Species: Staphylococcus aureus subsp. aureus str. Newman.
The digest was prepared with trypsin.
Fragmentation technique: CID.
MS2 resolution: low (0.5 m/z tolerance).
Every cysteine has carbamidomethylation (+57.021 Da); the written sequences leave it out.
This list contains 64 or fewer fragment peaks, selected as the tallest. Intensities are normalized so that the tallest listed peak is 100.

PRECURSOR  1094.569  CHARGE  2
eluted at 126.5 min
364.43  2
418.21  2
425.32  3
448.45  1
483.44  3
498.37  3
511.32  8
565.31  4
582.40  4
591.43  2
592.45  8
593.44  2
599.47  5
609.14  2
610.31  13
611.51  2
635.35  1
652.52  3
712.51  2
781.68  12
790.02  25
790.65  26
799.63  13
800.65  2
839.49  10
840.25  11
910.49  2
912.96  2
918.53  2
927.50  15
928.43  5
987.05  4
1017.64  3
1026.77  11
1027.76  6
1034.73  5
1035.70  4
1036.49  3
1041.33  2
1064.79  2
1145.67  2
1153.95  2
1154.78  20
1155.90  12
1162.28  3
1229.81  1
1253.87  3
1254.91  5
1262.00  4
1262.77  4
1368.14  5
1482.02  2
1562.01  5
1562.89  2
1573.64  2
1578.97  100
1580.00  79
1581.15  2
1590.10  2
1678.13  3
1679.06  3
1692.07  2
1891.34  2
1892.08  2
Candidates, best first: {"TDFFVPNNVQVQSLTEAIR[+10.0083]": "secure"}
Mods: a heavy SILAC label on R19
Formula: C91[13C]6H152N22[15N]4O31
Calculated monoisotopic mass: 2187.1200 Da
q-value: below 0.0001
Source protein: Alkaline shock response membrane anchor protein AmaP (NWMN_2088, A0A0H3K9V4)
Organism: Staphylococcus aureus
Measured neutral mass: 2187.123 Da
Peak identities: 364.43 [b3], 483.44 [a4], 498.37 [y4], 511.32 [b4], 592.45 [b5-H2O], 593.44 [b5-H2O isotope], 599.47 [y5], 610.31 [b5], 611.51 [b5 isotope], 712.51 [y6], 790.02 [y14^2+], 799.63 [y7], 800.65 [y7 isotope], 839.49 [y15^2+], 918.53 [b8-NH3], 927.50 [y8], 928.43 [y8 isotope], 1017.64 [b9-NH3], 1026.77 [y9], 1027.76 [y9 isotope], 1034.73 [b9], 1035.70 [b9 isotope], 1145.67 [b10-NH3], 1154.78 [y10], 1155.90 [y10 isotope], 1253.87 [y11], 1578.97 [y14], 1580.00 [y14 isotope], 1590.10 [b14], 1678.13 [y15], 1679.06 [y15 isotope]